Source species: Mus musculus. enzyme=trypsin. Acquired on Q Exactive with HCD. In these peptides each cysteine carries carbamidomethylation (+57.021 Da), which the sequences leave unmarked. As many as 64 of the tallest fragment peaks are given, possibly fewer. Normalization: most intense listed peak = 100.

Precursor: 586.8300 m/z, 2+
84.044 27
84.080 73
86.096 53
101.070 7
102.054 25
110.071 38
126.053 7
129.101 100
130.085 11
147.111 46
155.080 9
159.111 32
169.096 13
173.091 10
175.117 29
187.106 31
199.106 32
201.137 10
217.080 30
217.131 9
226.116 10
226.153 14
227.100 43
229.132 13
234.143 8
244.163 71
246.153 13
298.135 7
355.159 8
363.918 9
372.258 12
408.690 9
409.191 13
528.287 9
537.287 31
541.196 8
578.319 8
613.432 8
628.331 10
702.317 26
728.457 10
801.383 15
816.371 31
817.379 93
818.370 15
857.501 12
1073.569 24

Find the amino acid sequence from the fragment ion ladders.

The uncharged mass of the precursor at m/z 586.8300 (2+) is 1171.645 Da.

y series, reading in from the C-terminus, initial value water plus a proton (19.018):
y1 147.111: +128.093 = K
y2 244.163: +97.052 = P
y3 372.258: +128.095 = K
y5 613.432: +241.174 = a gap, perhaps K + L/I
y6 728.457: +115.025 = D
y7 857.501: +129.044 = E
y9 1073.569: +216.068 = a gap, perhaps D + T, or E + S
Last y -> MH+ (whole peptide): 99.08 = V

The b ions, taken from the N-terminus, build up from a proton (1.007):
b(n) 187.106: +186.099 = a gap, perhaps W, or S + V
b(n) 801.383: +614.277 = a gap of unknown composition
Remainder from the last b ion to MH+ minus water: 353.26 = a gap of unknown composition

The complement of y 1073.569 lies 87.01 from b 187.106: S
The complement of y 857.501 lies 129.05 from b 187.106: E

Putting the steps together: VSEED[gap 241.174]KPK. This is not a full sequence.

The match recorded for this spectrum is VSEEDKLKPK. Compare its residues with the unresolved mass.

241.174: KL, 241.179 by calculation
The peptide's calculated mass is 1171.645 Da.

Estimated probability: 99%
Annotated peaks: y1-18 129.101 | K-17 immonium 84.080 | y2 244.163 | L/I immonium 86.096 | y1 147.111 | a2 159.111 | b2 187.106 | y9^2+ 537.287 | E-18 immonium 84.044 | E immonium 102.054 | y9 1073.569 | b7 801.383 | y2-18 226.153 | b2-18 169.096 | y7 857.501 | y3 372.258 | y1-17 130.085 | y6 728.457 | y9-18^2+ 528.287 | y5 613.432 | b3-18 298.135